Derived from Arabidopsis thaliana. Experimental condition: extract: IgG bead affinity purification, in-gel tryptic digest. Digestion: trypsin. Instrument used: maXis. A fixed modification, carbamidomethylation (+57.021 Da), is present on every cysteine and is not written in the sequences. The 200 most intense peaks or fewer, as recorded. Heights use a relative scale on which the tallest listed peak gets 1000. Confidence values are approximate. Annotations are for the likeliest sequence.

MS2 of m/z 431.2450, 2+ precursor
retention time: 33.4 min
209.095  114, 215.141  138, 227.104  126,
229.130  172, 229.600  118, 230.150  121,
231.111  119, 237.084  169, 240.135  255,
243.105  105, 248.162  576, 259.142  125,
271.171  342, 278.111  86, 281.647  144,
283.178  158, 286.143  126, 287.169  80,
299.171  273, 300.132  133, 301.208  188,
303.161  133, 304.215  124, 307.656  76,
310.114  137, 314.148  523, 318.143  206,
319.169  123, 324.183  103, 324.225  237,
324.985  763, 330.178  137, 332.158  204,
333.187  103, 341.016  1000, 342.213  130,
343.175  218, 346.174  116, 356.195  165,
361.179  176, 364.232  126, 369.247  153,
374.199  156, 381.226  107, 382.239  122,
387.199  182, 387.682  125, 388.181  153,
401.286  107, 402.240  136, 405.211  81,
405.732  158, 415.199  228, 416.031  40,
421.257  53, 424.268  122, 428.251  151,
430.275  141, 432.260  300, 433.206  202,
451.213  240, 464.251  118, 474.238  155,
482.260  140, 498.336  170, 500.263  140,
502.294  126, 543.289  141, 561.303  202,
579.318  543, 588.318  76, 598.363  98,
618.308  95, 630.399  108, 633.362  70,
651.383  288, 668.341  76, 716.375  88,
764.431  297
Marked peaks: 230.15: y2-H2O, 248.16: y2, 281.65: y5-NH3++, 283.18: b3, 464.25: y4-H2O, 482.26: y4, 561.30: y5-H2O, 579.32: y5, 764.43: y7
Potential peptides:
1. PGKPSFTK (95%)
Theoretical neutral mass: 860.4756 Da; Intensity explained: 16%; Bond coverage: 4 of 7; Precursor neutral mass: 860.475 Da; Termini: one end was not made by the enzyme; Stretches of unproven order: G2-K3, S5-F6, T7-K8